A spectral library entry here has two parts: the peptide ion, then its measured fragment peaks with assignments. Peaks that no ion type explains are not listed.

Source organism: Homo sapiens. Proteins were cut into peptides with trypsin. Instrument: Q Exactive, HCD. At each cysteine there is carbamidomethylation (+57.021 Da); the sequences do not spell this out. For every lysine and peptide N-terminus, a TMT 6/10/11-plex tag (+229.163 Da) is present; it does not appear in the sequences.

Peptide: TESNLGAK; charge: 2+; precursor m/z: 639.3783
[230.170, 999] (cleaved tag)|[303.223, 27] (a1)|[331.218, 128] (b1)
[376.275, 582] (y1)|[432.265, 37] (a2)|[447.312, 47] (y2)
[460.262, 248] (b2)|[487.306, 42] (y3-NH3)|[504.336, 212] (y3)
[547.293, 47] (b3)|[617.421, 96] (y4)|[630.371, 151] (prec-H2O^2+)
[661.335, 171] (b4)|[746.427, 43] (a5)|[774.422, 167] (b5)
[818.493, 85] (y6)|[831.438, 107] (b6)|[902.480, 129] (b7)
[947.534, 42] (y7)
Confidence in the match: 99%

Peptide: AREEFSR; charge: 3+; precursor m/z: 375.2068
[120.081, 449] (imm. F)|[158.093, 303] (y1-NH3)|[175.119, 555] (y1)
[229.158, 171] (b2^2+)|[230.170, 999] (cleaved tag)|[245.124, 169] (y2-NH3)
[262.151, 385] (y2)|[273.212, 165] (a1)|[293.679, 36] (b3^2+)
[301.208, 249] (b1)|[358.200, 295] (b4^2+)|[369.204, 60] (prec-H2O^3+)
[391.208, 46] (y3-H2O)|[403.693, 44] (y6-NH3^2+)|[409.219, 509] (y3)
[431.734, 102] (b5^2+)|[440.283, 276] (b2-NH3)|[466.247, 31] (b6-H2O^2+)
[520.252, 119] (y4-H2O)|[538.263, 171] (y4)|[569.325, 219] (b3-NH3)
[667.306, 222] (y5)|[698.366, 113] (b4-NH3)|[806.379, 40] (y6-NH3)
Confidence in the match: 99%

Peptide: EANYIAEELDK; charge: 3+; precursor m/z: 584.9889
[136.076, 348] (imm. Y)|[173.092, 105] (internal AE-CO)|[201.087, 146] (internal AE)
[215.139, 24] (internal EL-CO)|[230.170, 999] (cleaved tag)|[231.097, 22] (internal EE-CO)
[241.081, 59] (internal EE-H2O)|[243.134, 23] (internal EL)|[259.092, 53] (internal EE)
[330.129, 54] (internal AEE)|[359.213, 88] (b1)|[376.275, 998] (y1)
[402.255, 22] (a2)|[430.250, 140] (b2)|[473.291, 26] (y2-H2O)
[491.302, 482] (y2)|[516.298, 435] (a3)|[544.292, 809] (b3)
[604.387, 266] (y3)|[679.361, 349] (a4)|[707.356, 905] (b4)
[715.417, 52] (y4-H2O)|[733.436, 99] (y4)|[792.442, 78] (a5)
[820.441, 244] (b5)|[844.458, 22] (y5-H2O)|[862.471, 70] (y5)
[891.477, 128] (b6)|[933.511, 110] (y6)|[1020.520, 51] (b7)
[1149.566, 23] (b8)
Confidence in the match: 90%